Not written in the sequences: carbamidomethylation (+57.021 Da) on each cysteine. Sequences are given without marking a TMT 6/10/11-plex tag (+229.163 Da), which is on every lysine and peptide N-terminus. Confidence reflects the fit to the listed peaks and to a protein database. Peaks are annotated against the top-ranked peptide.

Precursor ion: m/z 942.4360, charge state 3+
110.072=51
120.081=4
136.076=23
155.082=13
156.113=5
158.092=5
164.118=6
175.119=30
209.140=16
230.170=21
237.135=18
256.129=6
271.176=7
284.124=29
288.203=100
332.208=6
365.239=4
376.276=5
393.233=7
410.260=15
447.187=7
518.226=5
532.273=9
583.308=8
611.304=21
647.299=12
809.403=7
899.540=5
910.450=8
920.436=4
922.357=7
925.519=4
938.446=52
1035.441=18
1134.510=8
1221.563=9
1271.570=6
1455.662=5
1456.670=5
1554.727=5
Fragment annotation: 175.119 is y1, 288.203 is y2, 532.273 is y4, 647.299 is y5, 922.357 is y7, 1035.441 is y8, 518.226 is y8 2+, 1134.510 is y9, 1271.570 is y10, 393.233 is b1, 611.304 is b2, 809.403 is b4, 938.446 is b5, 1221.563 is b8, 1455.662 is b10, 1554.727 is b11, 158.092 is y1-NH3, 271.176 is y2-NH3, 920.436 is b5-H2O, 365.239 is a1, 583.308 is a2, 910.450 is a5, 155.082 is int PG, 209.140 is int VH-CO, 237.135 is int VH, 284.124 is int EPG, 447.187 is int PGEY, 110.072 is immonium H, 136.076 is immonium Y, 230.170 is intact tag, 1456.670 is b10 iso1
Candidate peptides: {"YW[+31.9898]PTEPGEYAVHVICDDEDIR": "90%"}
Chemical formula: C122[13C]4H182N29[15N]O42S
Theoretical neutral mass: 2824.2853 Da
Precursor mass error: +0.3 ppm
Matched intensity: 90%
Cleavages seen: 14 of 20
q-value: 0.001
Protein match: Filamin-C (Flnc, Q8VHX6)
Position in protein: 631-651
Precursor neutral mass: 2824.286 Da
Stretches of unproven order: P3-T4, P6-E8, Y9-A10, C15-D16, E18-D19

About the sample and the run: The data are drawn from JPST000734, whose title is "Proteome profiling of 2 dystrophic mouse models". Organism of origin: Mus musculus. The sample was digested using trypsin. MS2 spectra: HCD, acquired on Q Exactive.